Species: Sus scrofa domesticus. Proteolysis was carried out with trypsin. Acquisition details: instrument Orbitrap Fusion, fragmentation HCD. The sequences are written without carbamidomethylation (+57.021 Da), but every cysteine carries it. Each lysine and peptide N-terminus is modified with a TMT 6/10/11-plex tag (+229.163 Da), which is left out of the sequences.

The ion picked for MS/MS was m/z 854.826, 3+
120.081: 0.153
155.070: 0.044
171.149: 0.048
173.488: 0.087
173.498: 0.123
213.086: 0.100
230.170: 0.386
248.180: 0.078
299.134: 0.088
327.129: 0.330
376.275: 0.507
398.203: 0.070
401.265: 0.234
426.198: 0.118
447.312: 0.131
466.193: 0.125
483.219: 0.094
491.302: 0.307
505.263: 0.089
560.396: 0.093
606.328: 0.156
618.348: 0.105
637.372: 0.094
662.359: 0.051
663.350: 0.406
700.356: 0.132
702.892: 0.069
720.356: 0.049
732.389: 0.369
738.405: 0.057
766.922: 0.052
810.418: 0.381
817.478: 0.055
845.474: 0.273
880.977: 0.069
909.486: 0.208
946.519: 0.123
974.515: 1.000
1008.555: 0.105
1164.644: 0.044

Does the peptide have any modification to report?
Yes, it carries deamidation on N3.

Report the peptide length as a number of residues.
17 residues.

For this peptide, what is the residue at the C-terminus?
K (lysine).

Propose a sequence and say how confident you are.
VKN[+0.9840]LTEEMAGLDEIIAK [very likely]

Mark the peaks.
  376.275 y1 +K
  447.312 y2 +A
  560.396 y3 +I
  401.265 b3²⁺ +VKN[+0.9840]
  637.372 b7²⁺
  702.892 b8²⁺ +M
  738.405 b9²⁺ +A
  766.922 b10²⁺ +G
  880.977 b12²⁺ +LD
  230.170 intact tag

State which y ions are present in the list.
y1, y2 and y3.

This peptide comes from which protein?
Myosin-7 (MYH7, P79293), residues 975 to 991 (shared; other genes: 22).

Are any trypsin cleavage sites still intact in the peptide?
Yes; the enzyme missed 1, after K2.